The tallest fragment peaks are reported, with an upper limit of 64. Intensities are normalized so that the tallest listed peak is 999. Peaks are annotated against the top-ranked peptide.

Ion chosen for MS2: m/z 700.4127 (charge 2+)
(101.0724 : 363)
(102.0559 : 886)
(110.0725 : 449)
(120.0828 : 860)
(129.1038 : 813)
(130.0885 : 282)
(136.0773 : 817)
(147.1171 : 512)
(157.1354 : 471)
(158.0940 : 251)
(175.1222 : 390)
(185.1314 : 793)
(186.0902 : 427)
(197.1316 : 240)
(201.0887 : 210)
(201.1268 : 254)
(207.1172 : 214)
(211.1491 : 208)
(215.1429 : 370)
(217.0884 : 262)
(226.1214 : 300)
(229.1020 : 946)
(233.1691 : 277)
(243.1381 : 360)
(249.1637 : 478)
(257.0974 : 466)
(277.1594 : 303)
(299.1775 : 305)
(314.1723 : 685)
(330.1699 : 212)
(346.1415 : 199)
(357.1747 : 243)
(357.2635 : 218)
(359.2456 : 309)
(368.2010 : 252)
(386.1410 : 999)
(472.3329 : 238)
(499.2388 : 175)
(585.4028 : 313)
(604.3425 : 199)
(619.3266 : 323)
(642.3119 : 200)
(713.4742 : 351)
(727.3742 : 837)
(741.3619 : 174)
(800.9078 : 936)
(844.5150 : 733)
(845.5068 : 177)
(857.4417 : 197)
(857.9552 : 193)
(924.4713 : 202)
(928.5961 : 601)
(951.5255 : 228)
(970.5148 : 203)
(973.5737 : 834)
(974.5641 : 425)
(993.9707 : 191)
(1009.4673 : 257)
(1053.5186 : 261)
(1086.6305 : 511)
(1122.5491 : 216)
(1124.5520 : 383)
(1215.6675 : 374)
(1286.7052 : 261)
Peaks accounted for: 101.0724 (immonium Q) | 102.0559 (immonium E) | 157.1354 (a2) | 158.0940 (y1-NH3) | 175.1222 (y1) | 185.1314 (b2) | 314.1723 (b3) | 359.2456 (y3) | 472.3329 (y4) | 585.4028 (y5) | 713.4742 (y6) | 844.5150 (y7) | 973.5737 (y8) | 1086.6305 (y9) | 1215.6675 (y10) | 1286.7052 (y11)
Match: IAELEMQLLLAR (0.99)
PTMs: none; Cleavages seen: 10 of 11; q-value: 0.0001; Protein match: Sterol 26-hydroxylase, mitochondrial (CYP27A1, Q02318); Species: Homo sapiens; Residues the ladder does not order: L10-A11

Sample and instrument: The sample is from Homo sapiens. The sample: strain: HK-2; material: cells. The digesting enzyme was trypsin. Acquired on Q Exactive with HCD.